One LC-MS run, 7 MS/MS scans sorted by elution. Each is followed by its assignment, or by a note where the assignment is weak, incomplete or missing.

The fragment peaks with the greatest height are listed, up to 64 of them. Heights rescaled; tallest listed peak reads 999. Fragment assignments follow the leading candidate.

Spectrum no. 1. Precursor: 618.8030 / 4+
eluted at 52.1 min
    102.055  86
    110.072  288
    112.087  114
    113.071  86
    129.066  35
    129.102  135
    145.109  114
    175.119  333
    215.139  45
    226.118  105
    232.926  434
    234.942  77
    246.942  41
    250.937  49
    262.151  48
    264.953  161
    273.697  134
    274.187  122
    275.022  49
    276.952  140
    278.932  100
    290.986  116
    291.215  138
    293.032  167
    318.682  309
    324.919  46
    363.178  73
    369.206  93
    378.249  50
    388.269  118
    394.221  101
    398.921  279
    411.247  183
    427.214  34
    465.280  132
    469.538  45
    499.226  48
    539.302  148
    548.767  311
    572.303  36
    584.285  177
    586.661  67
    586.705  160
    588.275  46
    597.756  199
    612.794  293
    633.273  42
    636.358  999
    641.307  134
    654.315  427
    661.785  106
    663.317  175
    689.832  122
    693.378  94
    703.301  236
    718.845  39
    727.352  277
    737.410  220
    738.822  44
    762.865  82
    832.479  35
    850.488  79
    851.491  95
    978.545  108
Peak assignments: 175.119: y1 | 274.187: y2 | 411.247: y3 | 539.302: y4 | 636.358: y5 | 318.682: y5(2+) | 737.410: y6 | 369.206: y6(2+) | 850.488: y7 | 978.545: y9 | 597.756: b9(2+) | 633.273: b10(2+) | 661.785: b11(2+) | 394.221: y3-17 | 832.479: y7-18 | 548.767: b9-98(2+) | 584.285: b10-98(2+) | 612.794: b11-98(2+) | 663.317: b12-98(2+) | 703.301: b12-18(2+) | 738.822: b13-18(2+) | 727.352: b14-98(2+) | 762.865: b15-98(2+) | 129.066: int AG | 215.139: int LT | 226.118: int PQ | 363.178: int PQH | 110.072: imm. H | 112.087: imm. R-17 | 145.109: intact tag
Peptide matches: {"[+144.1021]-S[+79.9663]HSRQASTDAGTAGALTPQHVR": "low", "[+144.1021]-SHSRQAS[+79.9663]TDAGTAGALTPQHVR": "very low", "[+144.1021]-SHS[+79.9663]RQASTDAGTAGALTPQHVR": "very low", "[+144.1021]-SHSRQAST[+79.9663]DAGTAGALTPQHVR": "very low"}
These differ only in where the modification sits.

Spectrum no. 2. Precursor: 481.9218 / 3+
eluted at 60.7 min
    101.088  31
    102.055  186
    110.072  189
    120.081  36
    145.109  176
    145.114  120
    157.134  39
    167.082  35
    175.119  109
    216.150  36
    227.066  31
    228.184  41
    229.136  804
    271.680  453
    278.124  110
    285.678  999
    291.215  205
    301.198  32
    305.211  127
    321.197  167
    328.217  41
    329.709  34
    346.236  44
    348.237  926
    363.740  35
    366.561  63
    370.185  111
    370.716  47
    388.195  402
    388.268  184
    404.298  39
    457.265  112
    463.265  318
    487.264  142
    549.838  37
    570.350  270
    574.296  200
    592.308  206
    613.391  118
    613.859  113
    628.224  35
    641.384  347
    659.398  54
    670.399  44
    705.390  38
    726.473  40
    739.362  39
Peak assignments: 291.215: y1 | 348.237: y2 | 463.265: y3 | 592.308: y4 | 705.390: y5 | 278.124: b3(2+) | 739.362: b5 | 370.185: b5(2+) | 574.296: y4-18 | 457.265: b3-98 | 229.136: b3-98(2+) | 570.350: b4-98 | 285.678: b4-98(2+) | 641.384: b5-98 | 321.197: b5-98(2+) | 102.055: imm. E | 145.109: intact tag
Peptide matches: {"[+144.1021]-RSS[+79.9663]LAIEDGK[+144.1021]": "moderate", "[+144.1021]-RS[+79.9663]SLAIEDGK[+144.1021]": "very low"}
These differ only in where the modification sits.

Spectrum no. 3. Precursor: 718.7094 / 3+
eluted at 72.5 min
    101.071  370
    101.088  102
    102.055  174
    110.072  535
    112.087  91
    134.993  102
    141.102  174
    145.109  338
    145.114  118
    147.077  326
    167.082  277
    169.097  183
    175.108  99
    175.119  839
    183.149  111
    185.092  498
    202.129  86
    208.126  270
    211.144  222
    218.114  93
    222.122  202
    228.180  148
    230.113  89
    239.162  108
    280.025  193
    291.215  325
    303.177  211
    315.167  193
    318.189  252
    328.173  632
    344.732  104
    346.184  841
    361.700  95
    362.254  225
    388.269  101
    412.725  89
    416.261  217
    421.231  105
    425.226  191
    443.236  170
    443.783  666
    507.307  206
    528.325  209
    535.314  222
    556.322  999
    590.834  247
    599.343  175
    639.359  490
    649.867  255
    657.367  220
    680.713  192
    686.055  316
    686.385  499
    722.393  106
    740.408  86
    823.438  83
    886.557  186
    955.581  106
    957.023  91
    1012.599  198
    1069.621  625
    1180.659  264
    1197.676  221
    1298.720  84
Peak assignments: 175.119: y1 | 303.177: y2 | 416.261: y3 | 344.732: y4(2+) | 886.557: y6 | 443.783: y6(2+) | 202.129: b1 | 346.184: b3 | 443.236: b4 | 556.322: b5 | 657.367: b6 | 955.581: y7-98 | 1012.599: y8-98 | 1069.621: y9-98 | 535.314: y9-98(2+) | 1197.676: y10-98 | 599.343: y10-98(2+) | 1298.720: y11-98 | 649.867: y11-98(2+) | 328.173: b3-18 | 425.226: b4-18 | 639.359: b6-18 | 740.408: b7-18 | 318.189: a3 | 528.325: a5 | 686.055: precursor-98(3+) | 167.082: int SP-18 | 183.149: int PL-28 | 185.092: int SP | 211.144: int PL | 230.113: int TQ | 101.071: imm. Q | 112.087: imm. R-17 | 145.109: intact tag | 686.385: precursor-98(3+) 13C
Peptide matches: {"[+144.1021]-GGSPLTTTQGGS[+79.9663]PTK[+144.1021]LQR": "very high"}
Residues the ladder does not order: G2-S3, T7-S12, P13-T14

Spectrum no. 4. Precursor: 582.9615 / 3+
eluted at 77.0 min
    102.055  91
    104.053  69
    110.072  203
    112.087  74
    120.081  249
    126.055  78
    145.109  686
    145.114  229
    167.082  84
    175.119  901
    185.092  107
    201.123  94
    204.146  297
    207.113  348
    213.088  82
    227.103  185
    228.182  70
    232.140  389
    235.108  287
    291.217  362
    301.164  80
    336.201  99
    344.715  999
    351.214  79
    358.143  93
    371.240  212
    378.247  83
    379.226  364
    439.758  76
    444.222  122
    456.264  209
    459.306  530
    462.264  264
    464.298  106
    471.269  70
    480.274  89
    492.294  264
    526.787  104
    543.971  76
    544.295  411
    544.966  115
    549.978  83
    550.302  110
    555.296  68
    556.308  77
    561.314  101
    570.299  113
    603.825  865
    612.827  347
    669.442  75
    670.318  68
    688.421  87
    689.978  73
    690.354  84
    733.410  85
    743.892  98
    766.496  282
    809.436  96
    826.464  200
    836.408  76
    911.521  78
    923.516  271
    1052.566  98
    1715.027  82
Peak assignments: 291.217: y1 | 378.247: y2 | 688.421: y5 | 344.715: y5(2+) | 232.140: b1 | 492.294: b3 | 336.201: y5-17(2+) | 379.226: y6-98(2+) | 471.269: y8-98(2+) | 561.314: b4-18 | 690.354: b5-18 | 204.146: a1 | 351.214: a2 | 464.298: a3 | 550.302: precursor-98(3+) | 301.164: int GRS | 102.055: imm. E | 112.087: imm. R-17 | 120.081: imm. F | 145.109: intact tag
Peptide matches: {"[+144.1021]-SFLSEPSS[+79.9663]PGRSK[+144.1021]": "moderate", "[+144.1021]-SFLS[+79.9663]EPSSPGRSK[+144.1021]": "very low"}
These differ only in where the modification sits.

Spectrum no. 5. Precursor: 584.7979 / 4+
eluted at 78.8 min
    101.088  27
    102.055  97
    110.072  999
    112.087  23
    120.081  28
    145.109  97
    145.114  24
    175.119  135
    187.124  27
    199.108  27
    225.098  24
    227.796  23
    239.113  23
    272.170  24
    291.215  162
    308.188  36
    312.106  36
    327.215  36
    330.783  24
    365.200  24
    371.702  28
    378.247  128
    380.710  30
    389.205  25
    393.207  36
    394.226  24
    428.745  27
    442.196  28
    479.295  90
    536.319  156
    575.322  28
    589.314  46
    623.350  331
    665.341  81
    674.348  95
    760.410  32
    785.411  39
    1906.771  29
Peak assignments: 291.215: y1 | 378.247: y2 | 479.295: y3 | 536.319: y4 | 623.350: y5 | 760.410: y6 | 380.710: y6(2+) | 312.106: b1 | 371.702: y6-18(2+) | 327.215: b2-98 | 589.314: b9-98(2+) | 199.108: int TP | 225.098: int HS | 239.113: int HT | 110.072: imm. H | 112.087: imm. R-17 | 120.081: imm. F | 145.109: intact tag
Peptide matches: {"[+144.1021]-S[+79.9663]LPDRTPFHTSLHSGTSK[+144.1021]": "high", "[+144.1021]-SLPDRT[+79.9663]PFHTSLHSGTSK[+144.1021]": "very low"}
These differ only in where the modification sits.
Residues the ladder does not order: L2-L12

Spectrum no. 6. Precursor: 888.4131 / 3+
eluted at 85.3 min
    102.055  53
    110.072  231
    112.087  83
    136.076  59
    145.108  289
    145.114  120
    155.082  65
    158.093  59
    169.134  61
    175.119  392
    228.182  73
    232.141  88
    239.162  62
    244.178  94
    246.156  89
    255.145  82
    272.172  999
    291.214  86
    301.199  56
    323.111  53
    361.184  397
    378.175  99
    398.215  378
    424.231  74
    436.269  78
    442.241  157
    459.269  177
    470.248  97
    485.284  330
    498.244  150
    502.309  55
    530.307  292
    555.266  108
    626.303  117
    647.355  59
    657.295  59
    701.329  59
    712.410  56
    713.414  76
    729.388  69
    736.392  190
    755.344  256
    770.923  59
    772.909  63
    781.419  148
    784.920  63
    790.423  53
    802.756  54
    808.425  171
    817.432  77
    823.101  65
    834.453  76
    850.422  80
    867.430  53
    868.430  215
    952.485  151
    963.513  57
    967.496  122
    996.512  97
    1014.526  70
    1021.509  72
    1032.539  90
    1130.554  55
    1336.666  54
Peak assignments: 175.119: y1 | 272.172: y2 | 246.156: b1 | 361.184: b2 | 498.244: b3 | 555.266: b4 | 626.303: b5 | 755.344: b6 | 378.175: b6(2+) | 868.430: b7 | 967.496: b8 | 1130.554: b9 | 158.093: y1-17 | 255.145: y2-17 | 442.241: y4-98 | 701.329: y7-98 | 996.512: y10-98 | 850.422: b7-18 | 736.392: b11-98(2+) | 784.920: b12-98(2+) | 834.453: b13-98(2+) | 470.248: a3 | 436.269: int YK[+144.1021] | 102.055: imm. E | 110.072: imm. H | 112.087: imm. R-17 | 136.076: imm. Y | 145.108: intact tag
Peptide matches: {"[+144.1021]-TDHGAEIVYK[+144.1021]S[+79.9663]PVVSGDTS[+79.9663]PR": "high"}
Residues the ladder does not order: K10-S19

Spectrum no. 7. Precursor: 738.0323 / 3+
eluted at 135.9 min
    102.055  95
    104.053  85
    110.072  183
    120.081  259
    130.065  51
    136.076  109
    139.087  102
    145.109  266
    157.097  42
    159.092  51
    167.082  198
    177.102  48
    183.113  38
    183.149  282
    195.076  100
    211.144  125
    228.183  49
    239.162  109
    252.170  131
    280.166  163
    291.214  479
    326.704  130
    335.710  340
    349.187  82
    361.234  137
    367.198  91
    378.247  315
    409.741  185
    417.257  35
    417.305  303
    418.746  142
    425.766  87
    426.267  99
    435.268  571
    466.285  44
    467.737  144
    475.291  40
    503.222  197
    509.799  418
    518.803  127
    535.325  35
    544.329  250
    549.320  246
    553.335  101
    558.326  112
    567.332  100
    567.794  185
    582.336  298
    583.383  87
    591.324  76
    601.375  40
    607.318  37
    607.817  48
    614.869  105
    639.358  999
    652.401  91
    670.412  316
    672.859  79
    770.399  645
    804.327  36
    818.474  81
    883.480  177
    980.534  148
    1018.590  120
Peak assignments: 291.214: y1 | 378.247: y2 | 435.268: y3 | 582.336: y4 | 639.358: y5 | 770.399: y6 | 883.480: y7 | 980.534: y8 | 417.305: b1 | 417.257: y3-18 | 583.383: b3-18 | 670.412: b4-98 | 335.710: b4-98(2+) | 467.737: b6-98(2+) | 567.794: b8-98(2+) | 672.859: b10-98(2+) | 183.149: int PL-28 | 211.144: int PL | 104.053: imm. M | 120.081: imm. F | 145.109: intact tag
Peptide matches: {"[+144.1021]-K[+144.1021]PSS[+79.9663]PS[+79.9663]LSPLMGFGSK[+144.1021]": "low", "[+144.1021]-K[+144.1021]PS[+79.9663]SPS[+79.9663]LSPLMGFGSK[+144.1021]": "very low", "[+144.1021]-K[+144.1021]PSS[+79.9663]PSLS[+79.9663]PLMGFGSK[+144.1021]": "very low", "[+144.1021]-K[+144.1021]PS[+79.9663]SPSLS[+79.9663]PLMGFGSK[+144.1021]": "very low"}
These differ only in where the modification sits.

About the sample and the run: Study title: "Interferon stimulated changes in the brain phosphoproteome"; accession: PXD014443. This one is from Mus musculus. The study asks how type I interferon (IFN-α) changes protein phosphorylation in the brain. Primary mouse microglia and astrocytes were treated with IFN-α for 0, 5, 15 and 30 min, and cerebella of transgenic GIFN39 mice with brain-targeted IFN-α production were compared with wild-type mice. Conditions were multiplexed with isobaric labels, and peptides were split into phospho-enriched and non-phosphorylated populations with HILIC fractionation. The sample: material: primary astrocytes; extract: singly phosphorylated peptides; fraction: 2. The peptides result from digestion with trypsin. MS/MS acquired on Q Exactive.